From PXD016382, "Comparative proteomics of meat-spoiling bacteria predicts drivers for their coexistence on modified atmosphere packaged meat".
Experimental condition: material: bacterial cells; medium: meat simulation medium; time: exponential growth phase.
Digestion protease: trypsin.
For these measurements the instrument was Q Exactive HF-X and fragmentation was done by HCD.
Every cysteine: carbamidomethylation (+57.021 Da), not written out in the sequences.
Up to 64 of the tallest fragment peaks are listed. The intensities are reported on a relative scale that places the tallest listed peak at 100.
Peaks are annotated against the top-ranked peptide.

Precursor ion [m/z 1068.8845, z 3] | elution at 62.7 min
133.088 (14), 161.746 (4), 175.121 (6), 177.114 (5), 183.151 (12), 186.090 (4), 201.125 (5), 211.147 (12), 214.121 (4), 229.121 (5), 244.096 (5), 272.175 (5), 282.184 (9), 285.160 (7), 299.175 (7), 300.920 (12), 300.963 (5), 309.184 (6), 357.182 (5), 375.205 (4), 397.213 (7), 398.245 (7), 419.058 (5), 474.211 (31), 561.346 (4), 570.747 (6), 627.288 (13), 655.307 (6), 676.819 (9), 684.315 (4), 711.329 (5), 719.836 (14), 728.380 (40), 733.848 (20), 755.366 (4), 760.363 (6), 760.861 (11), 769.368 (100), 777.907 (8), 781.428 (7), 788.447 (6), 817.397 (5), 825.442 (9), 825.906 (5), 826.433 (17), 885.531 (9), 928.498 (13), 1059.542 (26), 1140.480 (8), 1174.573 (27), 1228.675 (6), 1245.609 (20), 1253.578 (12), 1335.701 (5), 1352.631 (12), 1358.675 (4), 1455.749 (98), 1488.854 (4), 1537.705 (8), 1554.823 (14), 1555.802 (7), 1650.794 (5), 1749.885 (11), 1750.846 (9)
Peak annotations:
y1	175.121
internal PL-CO	183.151
internal NA	186.090
a2	201.125
internal PL	211.147
internal VN	214.121
b2	229.121
y5-H2O++	272.175
internal PLA	282.184
internal VNA	285.160
internal NAI	299.175
internal PLAN[Deamidated]	397.213
internal IVNA	398.245
y5	561.346
b11++	570.747
b12++	627.288
b13++	676.819
y13++	728.380
b14++	733.848
b15-H2O++	760.363
b15-NH3++	760.861
b15++	769.368
y14++	777.907
y7	781.428
b16-NH3++	817.397
y15-H2O++	825.442
b16++	825.906
y8	928.498
y9	1059.542
b11	1140.480
y10	1174.573
y11	1245.609
b12	1253.578
b13	1352.631
y12	1358.675
y13	1455.749
b15	1537.705
y14	1554.823
b16	1650.794
b17	1749.885
Potential peptides:
1) VEGMEAHGNSQIVNAIVPLAN[Deamidated]MFGYATTLR, 0.99
Precursor error: +17.9 ppm
Explained intensity: 75%
Cleavages seen: 16 of 29
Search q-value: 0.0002